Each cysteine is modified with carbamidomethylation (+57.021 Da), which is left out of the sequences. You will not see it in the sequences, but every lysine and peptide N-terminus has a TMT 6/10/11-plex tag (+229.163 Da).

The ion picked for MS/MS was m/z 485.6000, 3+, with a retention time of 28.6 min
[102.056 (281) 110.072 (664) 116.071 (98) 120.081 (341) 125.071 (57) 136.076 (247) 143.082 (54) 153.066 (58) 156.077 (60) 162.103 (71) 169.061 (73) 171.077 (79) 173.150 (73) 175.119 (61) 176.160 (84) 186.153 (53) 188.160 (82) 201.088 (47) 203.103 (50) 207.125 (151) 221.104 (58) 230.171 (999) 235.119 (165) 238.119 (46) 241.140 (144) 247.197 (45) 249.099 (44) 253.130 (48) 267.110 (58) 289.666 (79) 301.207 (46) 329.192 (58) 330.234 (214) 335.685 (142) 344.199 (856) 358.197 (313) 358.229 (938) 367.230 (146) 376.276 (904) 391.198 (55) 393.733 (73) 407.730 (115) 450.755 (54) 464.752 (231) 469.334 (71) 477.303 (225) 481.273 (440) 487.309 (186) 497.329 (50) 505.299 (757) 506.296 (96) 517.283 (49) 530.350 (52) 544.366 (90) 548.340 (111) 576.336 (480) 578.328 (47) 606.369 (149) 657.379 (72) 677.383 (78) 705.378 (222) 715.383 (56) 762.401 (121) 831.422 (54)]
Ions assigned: 376.276: y1+; 606.369: y3+; 358.229: b1+; 505.299: b2+; 576.336: b3+; 705.378: b4+; 762.401: b5+; 487.309: y2-H2O+; 831.422: b6-H2O+; 330.234: a1+; 477.303: a2+; 548.340: a3+; 677.383: a4+; 102.056: imm. E; 120.081: imm. F; 230.171: cleaved tag
Best candidate: QFAEGSTEK
Posterior probability: 0.90
Modified residues: only the fixed ones; Chemical formula: C58[13C]8H105N13[15N]2O21; Calculated monoisotopic mass: 1453.7819 Da; Explained intensity: 51%; Bonds covered: 7 of 8; Source protein: Protein unc-45 homolog B (Unc45b, Q8CGY6); Protein positions: 501-509; Measured neutral mass: 1453.778 Da; Stretches of unproven order: T7-E8

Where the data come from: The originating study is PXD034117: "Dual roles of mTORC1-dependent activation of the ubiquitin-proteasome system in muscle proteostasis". The sample under study is from Mus musculus. Experimental condition: material: skeletal muscle. The digestion used trypsin. The instrument in this experiment was Q Exactive HF.